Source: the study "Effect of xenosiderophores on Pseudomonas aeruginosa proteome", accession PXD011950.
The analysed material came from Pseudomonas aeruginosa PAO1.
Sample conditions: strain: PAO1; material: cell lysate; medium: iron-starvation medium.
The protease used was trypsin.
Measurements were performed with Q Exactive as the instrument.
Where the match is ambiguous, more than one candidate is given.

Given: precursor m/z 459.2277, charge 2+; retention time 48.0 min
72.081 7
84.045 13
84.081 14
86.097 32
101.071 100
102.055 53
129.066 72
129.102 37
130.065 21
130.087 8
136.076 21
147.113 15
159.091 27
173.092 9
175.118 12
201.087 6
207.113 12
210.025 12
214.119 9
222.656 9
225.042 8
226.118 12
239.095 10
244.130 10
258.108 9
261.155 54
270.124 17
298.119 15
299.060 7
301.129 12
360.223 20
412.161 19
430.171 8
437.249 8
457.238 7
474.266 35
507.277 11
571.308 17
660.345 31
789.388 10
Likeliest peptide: GAEWNVNK, high, 99%
Formula: C40H60N12O13
Theoretical neutral mass: 916.4403 Da
Precursor mass error: +0.6 ppm
Intensity explained: 72%
Cleavages seen: 6 of 7
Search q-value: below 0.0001
Protein: Pyruvate dehydrogenase E1 component (aceE, Q59637)
Location: 279-286
Protein's organism: Pseudomonas aeruginosa
Precursor neutral mass: 916.441 Da
Fragment assignments: 147.113 = y1, 261.155 = y2, 360.223 = y3, 474.266 = y4, 660.345 = y5, 789.388 = y6, 129.066 = b2, 258.108 = b3, 129.102 = y1-H2O, 130.087 = y1-NH3, 244.130 = y2-NH3, 457.238 = y4-NH3, 101.071 = a2, 173.092 = int AE-CO, 201.087 = int AE, 214.119 = int NV, 301.129 = int WN, 412.161 = int EWN-H2O, 430.171 = int EWN, 72.081 = immonium V, 84.045 = immonium E-H2O, 84.081 = immonium K-NH3, 102.055 = immonium E, 159.091 = immonium W